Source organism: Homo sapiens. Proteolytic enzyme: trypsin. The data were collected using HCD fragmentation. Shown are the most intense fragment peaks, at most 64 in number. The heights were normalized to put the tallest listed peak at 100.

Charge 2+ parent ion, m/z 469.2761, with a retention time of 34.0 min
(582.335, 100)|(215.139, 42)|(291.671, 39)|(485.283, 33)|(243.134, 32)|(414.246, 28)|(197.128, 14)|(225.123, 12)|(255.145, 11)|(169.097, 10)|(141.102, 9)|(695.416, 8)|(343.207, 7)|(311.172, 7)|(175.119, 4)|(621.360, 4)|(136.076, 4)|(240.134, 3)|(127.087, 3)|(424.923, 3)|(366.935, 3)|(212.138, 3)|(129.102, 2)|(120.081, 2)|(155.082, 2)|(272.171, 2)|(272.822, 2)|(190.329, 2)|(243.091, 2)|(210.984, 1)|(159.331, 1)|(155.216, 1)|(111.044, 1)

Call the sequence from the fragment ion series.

The uncharged mass of the precursor at m/z 469.2761 (2+) is 936.538 Da.

Reading from the C-terminal end, the y series starts at water plus a proton (19.018):
y1 175.119: +156.101 = R
y2 272.171: +97.052 = P
y3 343.207: +71.036 = A
y4 414.246: +71.039 = A
y5 485.283: +71.037 = A
y6 582.335: +97.052 = P
y7 695.416: +113.081 = L/I
From: last y ion; to: whole peptide (MH+); difference: 242.13 = a mass that would fit E + L/I, or K + N

So far the sequence reads [242.13 Da]LPAAAPR, with masses in place of the unread parts. Any L could be I.

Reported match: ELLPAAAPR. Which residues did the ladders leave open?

EL weighs 242.127, for the gap of 242.13.
Whole peptide: calculated 936.539 Da, measured 936.538.

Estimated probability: 0.99
Fragment assignments: internal PA-CO at 141.102; internal PA at 169.097; y1+ at 175.119; a2+ at 215.139; b2-H2O+ at 225.123; internal PAA at 240.134; b2+ at 243.134; y2-NH3+ at 255.145; y2+ at 272.171; y6++ at 291.671; internal PAAA at 311.172; y3+ at 343.207; y4+ at 414.246; y5+ at 485.283; y6+ at 582.335; y7+ at 695.416